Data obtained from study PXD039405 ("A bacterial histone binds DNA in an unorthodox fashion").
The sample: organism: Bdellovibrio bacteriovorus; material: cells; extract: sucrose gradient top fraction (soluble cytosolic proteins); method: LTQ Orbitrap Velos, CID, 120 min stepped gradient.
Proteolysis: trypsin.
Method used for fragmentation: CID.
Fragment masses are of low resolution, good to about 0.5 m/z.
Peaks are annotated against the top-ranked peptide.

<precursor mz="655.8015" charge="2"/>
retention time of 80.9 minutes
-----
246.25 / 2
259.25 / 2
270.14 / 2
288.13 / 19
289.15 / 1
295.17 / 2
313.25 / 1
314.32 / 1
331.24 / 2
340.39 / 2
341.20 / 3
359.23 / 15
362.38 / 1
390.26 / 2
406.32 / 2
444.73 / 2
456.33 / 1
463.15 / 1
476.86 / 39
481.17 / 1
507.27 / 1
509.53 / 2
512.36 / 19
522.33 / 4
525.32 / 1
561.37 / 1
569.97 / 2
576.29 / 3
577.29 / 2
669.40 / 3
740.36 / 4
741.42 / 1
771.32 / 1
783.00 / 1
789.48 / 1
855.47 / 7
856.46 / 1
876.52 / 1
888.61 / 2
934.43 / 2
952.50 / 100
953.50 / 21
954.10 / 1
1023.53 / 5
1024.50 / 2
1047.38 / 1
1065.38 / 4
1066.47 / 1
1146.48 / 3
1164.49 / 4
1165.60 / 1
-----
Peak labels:
y4	522.33
y5 +M[+15.9949]	669.40
y6 +A	740.36
y7 +D	855.47
y8 +P	952.50
y8++	476.86
y9 +A	1023.53
y9++	512.36
b3 +DGD	288.13
b10	1065.38
b11 +V	1164.49
b3-H2O	270.14
b11-H2O	1146.48
a4	331.24
b4 or y3	359.23
y6 isotope	741.42
y7 isotope	856.46
y8 isotope	953.50
y9 isotope	1024.50
b10 isotope	1066.47
b11 isotope	1165.60
Candidate: DGDAPDAM[+15.9949]YIVK [confident, 99%]
Modifications: oxidation on M8
Elemental formula: C56H87N13O21S
Precursor mass error: +1.9 ppm
Measured neutral mass: 1309.588 Da
Order taken from the database: D1-D3, Y9-I10